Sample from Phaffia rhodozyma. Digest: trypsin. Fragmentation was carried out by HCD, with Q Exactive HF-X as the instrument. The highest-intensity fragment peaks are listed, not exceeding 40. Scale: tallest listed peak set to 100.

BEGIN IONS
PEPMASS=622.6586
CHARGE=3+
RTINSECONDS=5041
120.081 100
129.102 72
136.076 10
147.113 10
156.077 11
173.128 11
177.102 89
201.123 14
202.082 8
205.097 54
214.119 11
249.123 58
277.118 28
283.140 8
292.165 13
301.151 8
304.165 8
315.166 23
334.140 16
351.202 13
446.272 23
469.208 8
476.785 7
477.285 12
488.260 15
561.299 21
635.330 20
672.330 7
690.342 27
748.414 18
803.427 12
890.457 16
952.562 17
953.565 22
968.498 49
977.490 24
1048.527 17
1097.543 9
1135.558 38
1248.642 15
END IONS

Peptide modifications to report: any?
Affirmative: a diglycine remnant of ubiquitin on K16.

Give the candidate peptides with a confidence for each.
GFVNSLLSASSLEDGK(gg)K
Assignment confidence: 99%

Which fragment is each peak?
147.113  y1
446.272  y3
561.299  y4
690.342  y5
803.427  y6
890.457  y7
977.490  y8
1048.527  y9
1135.558  y10
1248.642  y11
205.097  b2
304.165  b3
129.102  y1-H2O
672.330  y5-H2O
177.102  a2
173.128  int(SL-CO)
201.123  int(SL)
202.082  int(NS)
214.119  int(VN)
283.140  int(VNS-H2O)
301.151  int(VNS)
315.166  int(NSL)
120.081  imm F

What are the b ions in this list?
b2 and b3.

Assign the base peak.
The peak at m/z 120.081 belongs to imm F, i.e. the immonium ion of phenylalanine.